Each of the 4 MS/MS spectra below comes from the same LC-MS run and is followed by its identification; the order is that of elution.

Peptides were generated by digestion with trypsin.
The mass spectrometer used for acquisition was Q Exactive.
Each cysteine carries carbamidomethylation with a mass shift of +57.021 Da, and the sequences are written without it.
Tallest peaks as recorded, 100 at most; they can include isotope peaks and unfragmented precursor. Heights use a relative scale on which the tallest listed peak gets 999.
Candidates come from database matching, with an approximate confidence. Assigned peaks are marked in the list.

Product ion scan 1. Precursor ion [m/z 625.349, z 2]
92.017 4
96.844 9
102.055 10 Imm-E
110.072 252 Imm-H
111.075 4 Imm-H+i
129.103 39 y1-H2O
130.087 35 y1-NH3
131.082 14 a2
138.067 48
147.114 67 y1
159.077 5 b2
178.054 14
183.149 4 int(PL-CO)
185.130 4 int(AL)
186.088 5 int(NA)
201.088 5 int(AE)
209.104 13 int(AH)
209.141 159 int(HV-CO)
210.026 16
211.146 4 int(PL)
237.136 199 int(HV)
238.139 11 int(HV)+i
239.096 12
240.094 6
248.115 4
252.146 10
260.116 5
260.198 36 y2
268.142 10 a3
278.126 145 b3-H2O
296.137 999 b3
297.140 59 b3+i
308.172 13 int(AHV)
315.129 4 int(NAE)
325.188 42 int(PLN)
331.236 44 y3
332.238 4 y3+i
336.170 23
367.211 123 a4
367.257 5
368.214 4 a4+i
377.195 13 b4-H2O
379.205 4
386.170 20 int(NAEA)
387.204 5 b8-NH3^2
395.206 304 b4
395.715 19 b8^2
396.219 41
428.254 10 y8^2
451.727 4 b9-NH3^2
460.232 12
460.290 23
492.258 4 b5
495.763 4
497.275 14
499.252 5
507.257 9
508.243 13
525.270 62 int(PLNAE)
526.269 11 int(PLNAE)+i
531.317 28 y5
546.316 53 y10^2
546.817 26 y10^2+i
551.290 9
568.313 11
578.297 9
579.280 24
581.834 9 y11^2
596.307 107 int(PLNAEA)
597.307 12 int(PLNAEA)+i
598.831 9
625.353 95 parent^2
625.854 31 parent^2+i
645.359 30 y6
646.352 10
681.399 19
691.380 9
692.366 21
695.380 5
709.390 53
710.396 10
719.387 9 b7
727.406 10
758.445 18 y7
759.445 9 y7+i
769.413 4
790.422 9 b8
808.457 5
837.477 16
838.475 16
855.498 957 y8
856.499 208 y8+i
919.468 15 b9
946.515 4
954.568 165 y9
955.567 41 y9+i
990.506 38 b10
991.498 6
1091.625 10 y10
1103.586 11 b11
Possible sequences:
#1 SAHVPLNAEALK | 99%
Explained intensity: 90% | Bonds covered: 11 of 11 | Neutral mass: 1248.683 Da

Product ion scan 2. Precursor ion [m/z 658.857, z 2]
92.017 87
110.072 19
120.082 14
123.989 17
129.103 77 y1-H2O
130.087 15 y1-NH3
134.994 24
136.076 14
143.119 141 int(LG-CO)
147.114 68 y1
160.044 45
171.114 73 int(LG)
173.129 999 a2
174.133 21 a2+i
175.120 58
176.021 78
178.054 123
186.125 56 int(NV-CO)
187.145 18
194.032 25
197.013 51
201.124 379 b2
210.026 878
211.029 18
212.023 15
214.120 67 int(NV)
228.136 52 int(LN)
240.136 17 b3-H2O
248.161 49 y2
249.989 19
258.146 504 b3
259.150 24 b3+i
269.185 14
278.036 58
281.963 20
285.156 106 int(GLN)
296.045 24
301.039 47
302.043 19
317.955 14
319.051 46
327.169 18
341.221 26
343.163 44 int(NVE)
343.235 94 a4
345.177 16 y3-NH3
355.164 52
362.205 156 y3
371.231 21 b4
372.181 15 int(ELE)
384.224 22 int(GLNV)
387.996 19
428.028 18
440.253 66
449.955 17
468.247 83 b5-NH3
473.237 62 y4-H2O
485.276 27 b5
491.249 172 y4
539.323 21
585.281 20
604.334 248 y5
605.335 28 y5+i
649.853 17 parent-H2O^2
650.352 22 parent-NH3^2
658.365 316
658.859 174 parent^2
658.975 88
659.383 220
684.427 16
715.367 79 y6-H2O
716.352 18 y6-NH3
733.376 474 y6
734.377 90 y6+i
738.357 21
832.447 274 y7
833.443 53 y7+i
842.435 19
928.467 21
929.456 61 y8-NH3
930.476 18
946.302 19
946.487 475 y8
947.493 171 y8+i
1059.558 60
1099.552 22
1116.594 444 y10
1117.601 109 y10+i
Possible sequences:
#1 SLGLNVELENTK | 99%
Explained intensity: 68% | Bonds covered: 10 of 11 | Neutral mass: 1315.699 Da

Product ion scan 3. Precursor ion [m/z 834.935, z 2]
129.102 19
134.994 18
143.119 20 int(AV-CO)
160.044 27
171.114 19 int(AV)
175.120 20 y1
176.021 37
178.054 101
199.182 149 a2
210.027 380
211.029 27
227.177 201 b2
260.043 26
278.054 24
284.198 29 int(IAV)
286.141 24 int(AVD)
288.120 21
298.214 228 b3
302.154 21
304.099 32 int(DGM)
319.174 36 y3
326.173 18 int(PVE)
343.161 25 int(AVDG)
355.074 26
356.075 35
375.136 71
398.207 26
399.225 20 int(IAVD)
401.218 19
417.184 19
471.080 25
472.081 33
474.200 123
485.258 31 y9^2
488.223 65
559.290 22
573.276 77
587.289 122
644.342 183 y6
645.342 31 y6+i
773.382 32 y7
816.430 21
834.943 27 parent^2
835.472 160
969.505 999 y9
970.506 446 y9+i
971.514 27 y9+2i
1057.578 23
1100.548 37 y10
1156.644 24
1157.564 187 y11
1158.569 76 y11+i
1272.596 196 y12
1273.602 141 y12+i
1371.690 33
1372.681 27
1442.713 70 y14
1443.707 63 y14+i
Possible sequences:
#1 LIAVDGMPVEPVEGSR | 99%
Explained intensity: 67% | Bonds covered: 10 of 15 | Neutral mass: 1667.855 Da

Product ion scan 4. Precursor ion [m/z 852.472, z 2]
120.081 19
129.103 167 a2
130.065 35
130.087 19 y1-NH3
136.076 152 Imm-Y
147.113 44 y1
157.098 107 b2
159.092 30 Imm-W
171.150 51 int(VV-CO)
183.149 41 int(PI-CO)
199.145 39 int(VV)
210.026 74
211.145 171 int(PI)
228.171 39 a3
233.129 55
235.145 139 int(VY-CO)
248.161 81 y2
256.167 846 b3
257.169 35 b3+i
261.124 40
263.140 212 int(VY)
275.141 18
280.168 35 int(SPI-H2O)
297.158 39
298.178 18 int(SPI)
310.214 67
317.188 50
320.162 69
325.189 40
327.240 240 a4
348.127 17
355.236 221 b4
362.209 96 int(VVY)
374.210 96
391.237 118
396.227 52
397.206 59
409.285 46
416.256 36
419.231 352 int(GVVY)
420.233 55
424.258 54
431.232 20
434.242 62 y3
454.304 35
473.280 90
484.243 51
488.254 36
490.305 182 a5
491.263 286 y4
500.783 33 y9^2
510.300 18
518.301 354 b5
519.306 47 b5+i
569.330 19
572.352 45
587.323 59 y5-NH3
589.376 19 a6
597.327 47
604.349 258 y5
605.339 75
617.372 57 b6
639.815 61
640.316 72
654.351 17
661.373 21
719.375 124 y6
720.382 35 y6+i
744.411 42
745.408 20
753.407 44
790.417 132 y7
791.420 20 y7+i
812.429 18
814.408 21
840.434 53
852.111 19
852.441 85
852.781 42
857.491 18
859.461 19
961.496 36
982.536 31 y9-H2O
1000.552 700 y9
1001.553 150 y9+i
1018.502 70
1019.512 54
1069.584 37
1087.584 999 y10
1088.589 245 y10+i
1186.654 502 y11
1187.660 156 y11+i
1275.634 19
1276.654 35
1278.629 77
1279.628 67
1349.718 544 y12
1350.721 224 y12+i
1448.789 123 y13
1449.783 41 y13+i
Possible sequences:
#1 VGVVYVSPIADIGWTK | 99%
Explained intensity: 78% | Bonds covered: 13 of 15 | Neutral mass: 1702.929 Da
Further peaks fit a co-eluting peptide: GYKPGAAVLATMDPYGNEAGVAAMAK, 3+, precursor 851.76. Ions: y4 420.233, b8 744.411, b9 857.491, y11 1018.502, y13 1278.629